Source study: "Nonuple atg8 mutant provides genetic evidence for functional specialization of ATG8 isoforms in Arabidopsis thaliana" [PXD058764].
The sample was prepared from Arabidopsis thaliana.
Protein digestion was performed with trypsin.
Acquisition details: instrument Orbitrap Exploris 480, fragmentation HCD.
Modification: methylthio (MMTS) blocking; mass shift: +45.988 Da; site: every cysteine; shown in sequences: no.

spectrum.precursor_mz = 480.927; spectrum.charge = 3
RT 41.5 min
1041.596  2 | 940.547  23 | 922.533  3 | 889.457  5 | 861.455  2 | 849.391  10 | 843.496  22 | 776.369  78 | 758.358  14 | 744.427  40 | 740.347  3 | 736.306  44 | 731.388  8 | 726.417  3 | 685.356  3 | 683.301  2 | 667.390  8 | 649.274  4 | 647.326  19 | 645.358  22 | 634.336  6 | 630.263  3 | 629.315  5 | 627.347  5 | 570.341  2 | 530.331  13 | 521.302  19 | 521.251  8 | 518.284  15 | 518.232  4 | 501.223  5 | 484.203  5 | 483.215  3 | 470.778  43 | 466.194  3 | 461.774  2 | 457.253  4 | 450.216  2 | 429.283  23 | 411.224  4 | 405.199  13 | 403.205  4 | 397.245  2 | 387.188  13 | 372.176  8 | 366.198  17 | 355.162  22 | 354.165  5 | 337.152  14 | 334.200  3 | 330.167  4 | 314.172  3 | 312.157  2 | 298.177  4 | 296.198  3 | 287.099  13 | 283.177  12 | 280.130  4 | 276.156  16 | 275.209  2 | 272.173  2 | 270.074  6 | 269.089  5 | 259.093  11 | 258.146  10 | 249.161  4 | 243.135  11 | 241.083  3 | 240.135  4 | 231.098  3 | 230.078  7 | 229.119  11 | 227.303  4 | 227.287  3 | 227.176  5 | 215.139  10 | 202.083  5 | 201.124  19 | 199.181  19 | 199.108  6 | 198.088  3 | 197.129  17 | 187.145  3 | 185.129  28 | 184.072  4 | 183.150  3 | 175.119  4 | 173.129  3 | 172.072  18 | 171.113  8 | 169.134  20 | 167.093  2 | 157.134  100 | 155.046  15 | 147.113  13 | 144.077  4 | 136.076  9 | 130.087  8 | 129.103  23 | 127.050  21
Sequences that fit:
1) GNDITPVVDTPGKK: very high, 99%
Elemental formula: C62H105N17O22
Theoretical neutral mass: 1439.7620 Da
Explained intensity: 33%
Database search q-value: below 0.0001
Observed mass: 1439.759 Da
Stretches of unproven order: G1-N2, P11-G12
Fragment ions:
m/z 129.103: y1-H2O
m/z 130.087: y1-NH3
m/z 144.077: a2
m/z 147.113: y1
m/z 155.046: b2-NH3
m/z 172.072: b2
m/z 269.089: b3-H2O
m/z 270.074: b3-NH3
m/z 275.209: y2
m/z 283.177: internal PGK
m/z 287.099: b3
m/z 296.198: internal PVV
m/z 298.177: internal TPV
m/z 312.157: internal DIT-H2O
m/z 314.172: internal VVD
m/z 330.167: internal DIT
m/z 397.245: internal TPVV
m/z 411.224: internal PVVD
m/z 429.283: y4
m/z 461.774: y9-H2O²⁺
m/z 470.778: y9²⁺
m/z 484.203: b5-NH3
m/z 521.302: y10²⁺
m/z 530.331: y5
m/z 627.347: y6-H2O
m/z 645.358: y6
m/z 726.417: y7-H2O
m/z 744.427: y7
m/z 843.496: y8
m/z 922.533: y9-H2O
m/z 940.547: y9
m/z 1041.596: y10